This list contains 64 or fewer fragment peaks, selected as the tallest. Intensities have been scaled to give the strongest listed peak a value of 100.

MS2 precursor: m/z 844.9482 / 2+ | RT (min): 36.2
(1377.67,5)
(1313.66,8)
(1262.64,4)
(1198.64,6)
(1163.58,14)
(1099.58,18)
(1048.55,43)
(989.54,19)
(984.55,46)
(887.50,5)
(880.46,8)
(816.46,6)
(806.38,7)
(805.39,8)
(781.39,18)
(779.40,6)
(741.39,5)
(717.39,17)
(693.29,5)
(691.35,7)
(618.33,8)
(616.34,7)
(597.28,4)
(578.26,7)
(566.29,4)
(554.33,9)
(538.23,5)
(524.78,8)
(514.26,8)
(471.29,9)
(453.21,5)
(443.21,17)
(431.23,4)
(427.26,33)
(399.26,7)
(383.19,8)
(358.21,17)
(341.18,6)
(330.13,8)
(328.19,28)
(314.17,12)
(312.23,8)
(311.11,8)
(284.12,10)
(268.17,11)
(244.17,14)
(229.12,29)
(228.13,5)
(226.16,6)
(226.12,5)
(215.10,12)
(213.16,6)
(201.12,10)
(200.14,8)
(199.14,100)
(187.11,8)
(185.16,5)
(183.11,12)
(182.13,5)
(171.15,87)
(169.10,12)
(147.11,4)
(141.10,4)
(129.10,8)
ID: VVLDVDPAVYM(+15.99)INPK
Confidence: very high, 99%
Modified residues: oxidation on M11
Elemental formula: C77H125N17O23S
Calculated mass: 1687.8855 Da
Precursor error: -2.2 ppm
Explained intensity: 86%
Bond coverage: 12 of 14
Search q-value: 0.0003
Protein: Phosphatidylinositol 4,5-bisphosphate 5-phosphatase INP51 (INP51, P40559)
Residues: 914-928
Taxon: Saccharomyces cerevisiae
Observed mass: 1687.882 Da
Annotated peaks: 199.14 = b2; 171.15 = a2; 984.55 = y9-CH4SO; 1048.55 = y9; 427.26 = b4; 229.12 = int. LD; 328.19 = int. VLD; 781.39 = y6; 1099.58 = y10-CH4SO; 717.39 = y6-CH4SO; 443.21 = int. LDVD; 358.21 = y3; 1163.58 = y10; 244.17 = y2; 169.10 = int. PA; 215.10 = int. DV; 268.17 = int. PAV; 201.12 = int. LD-CO; 284.12 = int. DPA; 471.29 = y4; 554.33 = y5-CH4SO; 312.23 = b3; 880.46 = y7; 330.13 = int. DVD; 129.10 = y1-H2O; 618.33 = y5; 524.78 = y9^2; 311.11 = int. YM(+15.99); 383.19 = int. VDPA; 200.14 = int. IN-CO; 187.11 = int. DV-CO; 578.26 = int. PAVYM(+15.99); 399.26 = a4; 691.35 = int. PAVYM(+15.99)I; 1198.64 = y11-CH4SO; 341.18 = y3-NH3; 213.16 = int. VL; 226.16 = y2-H2O; 816.46 = y7-CH4SO; 887.50 = y8-CH4SO; 185.16 = int. VL-CO; 1377.67 = y12; 538.23 = int. YM(+15.99)IN; 228.13 = int. IN; 141.10 = int. PA-CO; 1262.64 = y11; 431.23 = int. PAVY; 147.11 = y1

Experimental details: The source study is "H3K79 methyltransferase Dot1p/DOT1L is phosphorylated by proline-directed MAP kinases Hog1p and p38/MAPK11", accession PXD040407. In terms of species, the sample is from Saccharomyces cerevisiae. Peptides analysed by nano-LC-MS/MS with HCD on an Orbitrap (Q Exactive). Sample conditions: material: purified Dot1p protein (gel band). Digestion enzyme: trypsin. MS/MS acquired on Q Exactive HF.